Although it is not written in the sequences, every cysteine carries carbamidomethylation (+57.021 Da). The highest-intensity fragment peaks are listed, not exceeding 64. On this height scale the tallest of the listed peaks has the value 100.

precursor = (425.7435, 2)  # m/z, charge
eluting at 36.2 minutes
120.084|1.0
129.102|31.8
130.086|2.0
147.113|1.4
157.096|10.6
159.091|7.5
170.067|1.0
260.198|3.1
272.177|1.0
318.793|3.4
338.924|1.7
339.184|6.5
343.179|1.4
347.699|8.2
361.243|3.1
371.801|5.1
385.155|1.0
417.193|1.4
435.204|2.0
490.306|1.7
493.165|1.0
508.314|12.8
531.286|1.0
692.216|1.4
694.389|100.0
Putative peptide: GVWFTLK
Est. probability: 99%
Modifications: none
Error: -2.9 ppm
Intensity explained: 92%
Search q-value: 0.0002
Stretches of unproven order: G1-V2
Identified fragments: 147.113 = y1 | 260.198 = y2 | 361.243 = y3 | 508.314 = y4 | 694.389 = y5 | 347.699 = y5^2+ | 157.096 = b2 | 343.179 = b3 | 130.086 = y1-NH3 | 490.306 = y4-H2O | 339.184 = y5-NH3^2+ | 129.102 = a2 | 417.193 = internal WFT-H2O | 435.204 = internal WFT | 159.091 = imm(W)

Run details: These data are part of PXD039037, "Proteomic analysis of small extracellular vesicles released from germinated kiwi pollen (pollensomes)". Taxon: Actinidia chinensis. Extracellular vesicles (pollensomes) were isolated from the medium of kiwi pollen germinated in vitro and profiled by proteomics. The aim was to characterise the vesicle proteome and its markers such as ALIX homolog. Recorded for this sample: material: extracellular vesicles from pollen; treatment: germinated pollen; medium: germination medium (10% sucrose, boric acid, calcium nitrate). The protease used was trypsin. MS instrument: TripleTOF 6600.